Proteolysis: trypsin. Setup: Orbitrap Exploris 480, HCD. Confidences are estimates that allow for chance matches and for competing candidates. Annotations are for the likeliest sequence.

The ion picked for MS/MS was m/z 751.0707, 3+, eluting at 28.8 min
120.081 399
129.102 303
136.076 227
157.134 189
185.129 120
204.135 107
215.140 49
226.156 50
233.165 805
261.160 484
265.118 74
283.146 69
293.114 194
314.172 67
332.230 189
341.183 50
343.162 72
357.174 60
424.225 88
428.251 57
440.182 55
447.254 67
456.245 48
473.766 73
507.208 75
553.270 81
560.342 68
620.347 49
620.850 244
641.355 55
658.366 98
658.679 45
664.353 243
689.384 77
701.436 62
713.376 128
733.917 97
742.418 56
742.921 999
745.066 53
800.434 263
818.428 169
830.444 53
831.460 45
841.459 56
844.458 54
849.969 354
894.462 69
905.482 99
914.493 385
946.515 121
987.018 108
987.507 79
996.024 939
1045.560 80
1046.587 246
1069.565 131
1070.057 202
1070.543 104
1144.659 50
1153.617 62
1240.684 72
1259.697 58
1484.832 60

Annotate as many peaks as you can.
y2 at 204.135, y3 at 332.230, y4 at 447.254, y5 at 560.342, y6 at 689.384, y7 at 818.428, y8 at 946.515, y8^2 at 473.766, y10 at 1144.659, y11 at 1259.697, y13 at 1484.832, y13^2 at 742.921, y14^2 at 800.434, y15^2 at 849.969, y16^2 at 914.493, y17^2 at 996.024, y17^3 at 664.353, y18^2 at 1069.565, y18^3 at 713.376, b2 at 261.160, b3 at 424.225, b4 at 553.270, y1-18 at 129.102, y13-18^2 at 733.917, y15-17^2 at 841.459, y16-18^2 at 905.482, y17-18^2 at 987.018, y17-17^2 at 987.507, b15-17^2 at 894.462, a2 at 233.165, p-18^3 at 745.066, PK internal at 226.156, YE-28 internal at 265.118, YE internal at 293.114, DVV internal at 314.172, DPK internal at 341.183, FYE internal at 440.182, YEVD internal at 507.208, immonium F at 120.081, immonium Y at 136.076

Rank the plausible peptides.
LFYEVDPKDVVKEEIDKGK (confident)